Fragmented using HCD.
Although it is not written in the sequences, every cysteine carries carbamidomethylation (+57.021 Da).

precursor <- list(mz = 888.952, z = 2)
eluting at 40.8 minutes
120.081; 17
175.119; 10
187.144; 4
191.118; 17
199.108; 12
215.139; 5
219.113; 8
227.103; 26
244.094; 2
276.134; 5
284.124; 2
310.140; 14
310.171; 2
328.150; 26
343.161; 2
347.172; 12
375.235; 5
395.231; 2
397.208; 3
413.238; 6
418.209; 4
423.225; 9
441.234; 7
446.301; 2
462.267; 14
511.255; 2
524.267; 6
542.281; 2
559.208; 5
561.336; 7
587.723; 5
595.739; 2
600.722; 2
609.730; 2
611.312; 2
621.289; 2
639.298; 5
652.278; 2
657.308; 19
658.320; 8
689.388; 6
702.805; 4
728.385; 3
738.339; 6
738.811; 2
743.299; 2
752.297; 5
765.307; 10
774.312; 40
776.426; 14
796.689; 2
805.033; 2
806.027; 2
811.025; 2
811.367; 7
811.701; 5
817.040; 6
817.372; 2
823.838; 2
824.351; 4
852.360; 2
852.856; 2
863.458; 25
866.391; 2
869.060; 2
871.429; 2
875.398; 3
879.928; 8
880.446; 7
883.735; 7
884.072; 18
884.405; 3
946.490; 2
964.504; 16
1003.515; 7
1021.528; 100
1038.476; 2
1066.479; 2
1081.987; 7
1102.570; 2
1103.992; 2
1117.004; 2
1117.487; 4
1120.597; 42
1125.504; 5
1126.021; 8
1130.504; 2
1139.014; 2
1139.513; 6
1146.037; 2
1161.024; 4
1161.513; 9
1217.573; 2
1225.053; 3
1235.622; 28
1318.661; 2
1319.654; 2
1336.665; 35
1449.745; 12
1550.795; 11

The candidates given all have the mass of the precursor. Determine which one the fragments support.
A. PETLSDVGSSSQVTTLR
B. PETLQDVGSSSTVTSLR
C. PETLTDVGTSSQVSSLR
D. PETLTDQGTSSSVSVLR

C, sequence PETLTDVGTSSQVSSLR. The counts of b and y ions that match are 7 for A, 8 for B, 19 for C and 12 for D.

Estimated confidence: 0.99
Peak assignments: 175.119: y1+, 375.235: y3+, 462.267: y4+, 561.336: y5+, 689.388: y6+, 776.426: y7+, 863.458: y8+, 964.504: y9+, 1021.528: y10+, 1120.597: y11+, 1235.622: y12+, 1336.665: y13+, 1449.745: y14+, 1550.795: y15+, 227.103: b2+, 328.150: b3+, 441.234: b4+, 542.281: b5+, 657.308: b6+, 946.490: y9-H2O+, 1003.515: y10-H2O+, 1318.661: y13-H2O+, 1319.654: y13-NH3+, 310.140: b3-H2O+, 423.225: b4-H2O+, 524.267: b5-H2O+, 639.298: b6-H2O+, 199.108: a2+, 413.238: a4+, 880.446: prec-NH3++, 187.144: int(TL-CO), 215.139: int(TL)